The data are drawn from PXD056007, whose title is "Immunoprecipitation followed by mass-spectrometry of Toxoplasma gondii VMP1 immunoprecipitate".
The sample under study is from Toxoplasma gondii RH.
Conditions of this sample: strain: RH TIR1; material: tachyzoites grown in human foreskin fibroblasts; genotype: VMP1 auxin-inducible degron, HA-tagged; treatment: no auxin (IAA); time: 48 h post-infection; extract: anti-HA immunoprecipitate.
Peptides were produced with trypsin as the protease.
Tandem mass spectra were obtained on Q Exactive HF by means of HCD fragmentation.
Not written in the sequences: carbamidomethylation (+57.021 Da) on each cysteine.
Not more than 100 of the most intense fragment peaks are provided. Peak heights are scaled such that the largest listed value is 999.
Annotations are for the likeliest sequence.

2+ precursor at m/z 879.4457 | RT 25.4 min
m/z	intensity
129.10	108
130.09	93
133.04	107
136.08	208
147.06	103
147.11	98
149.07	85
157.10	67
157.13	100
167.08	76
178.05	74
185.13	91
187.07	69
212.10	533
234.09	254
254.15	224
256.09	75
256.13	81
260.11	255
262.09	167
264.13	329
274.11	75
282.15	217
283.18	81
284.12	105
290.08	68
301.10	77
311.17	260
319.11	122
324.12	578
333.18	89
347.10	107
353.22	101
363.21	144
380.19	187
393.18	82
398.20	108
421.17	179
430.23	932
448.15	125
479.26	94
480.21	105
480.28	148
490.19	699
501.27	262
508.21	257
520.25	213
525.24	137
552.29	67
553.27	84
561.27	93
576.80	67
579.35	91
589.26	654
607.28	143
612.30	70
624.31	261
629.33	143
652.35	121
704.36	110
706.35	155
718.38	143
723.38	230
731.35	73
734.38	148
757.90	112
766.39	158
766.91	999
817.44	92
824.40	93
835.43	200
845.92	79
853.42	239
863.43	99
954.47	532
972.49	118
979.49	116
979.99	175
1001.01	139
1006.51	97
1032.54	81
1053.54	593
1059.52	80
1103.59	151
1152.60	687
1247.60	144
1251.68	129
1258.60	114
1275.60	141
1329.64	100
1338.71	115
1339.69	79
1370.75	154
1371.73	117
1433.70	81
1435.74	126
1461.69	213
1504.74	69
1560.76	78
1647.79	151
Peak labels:
- 147.11: y1
- 704.36: y7
- 817.44: y8
- 1370.75: y13
- 260.11: b2
- 129.10: y1-H2O
- 130.09: y1-NH3
Assignment: MQQPTQVQLSAEQAAK (confidence 40%)
Neutral mass: 1756.877 Da